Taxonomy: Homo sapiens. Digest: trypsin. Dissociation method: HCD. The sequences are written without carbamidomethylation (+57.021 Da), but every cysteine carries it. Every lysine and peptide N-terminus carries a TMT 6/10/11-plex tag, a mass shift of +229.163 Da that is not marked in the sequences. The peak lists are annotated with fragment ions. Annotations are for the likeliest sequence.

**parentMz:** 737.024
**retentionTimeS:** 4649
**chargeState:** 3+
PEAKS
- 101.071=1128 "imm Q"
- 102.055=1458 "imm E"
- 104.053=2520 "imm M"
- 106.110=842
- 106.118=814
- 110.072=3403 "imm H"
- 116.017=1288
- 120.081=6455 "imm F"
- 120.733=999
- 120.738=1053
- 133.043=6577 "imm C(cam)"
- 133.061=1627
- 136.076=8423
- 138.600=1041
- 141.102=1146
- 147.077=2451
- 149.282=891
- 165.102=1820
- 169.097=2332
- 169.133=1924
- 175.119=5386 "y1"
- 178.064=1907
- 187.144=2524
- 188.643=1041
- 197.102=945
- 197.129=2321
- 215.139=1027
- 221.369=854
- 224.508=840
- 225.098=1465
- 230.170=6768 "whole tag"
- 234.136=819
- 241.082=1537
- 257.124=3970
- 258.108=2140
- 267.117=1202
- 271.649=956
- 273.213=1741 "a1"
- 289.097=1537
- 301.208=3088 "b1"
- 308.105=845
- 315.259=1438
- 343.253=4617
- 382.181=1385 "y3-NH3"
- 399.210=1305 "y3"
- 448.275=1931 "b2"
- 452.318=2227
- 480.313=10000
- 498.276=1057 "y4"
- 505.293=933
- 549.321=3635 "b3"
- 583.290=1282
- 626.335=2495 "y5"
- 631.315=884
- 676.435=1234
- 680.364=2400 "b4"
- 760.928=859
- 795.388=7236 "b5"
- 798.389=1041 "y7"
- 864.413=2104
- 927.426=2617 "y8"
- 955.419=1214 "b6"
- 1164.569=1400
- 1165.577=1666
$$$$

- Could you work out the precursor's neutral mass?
  It comes to 2208.050 Da, via (m/z − 1.00728) × 3.

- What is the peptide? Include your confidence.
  {"AFTMDCITLEGDQVSHR": "almost certain"}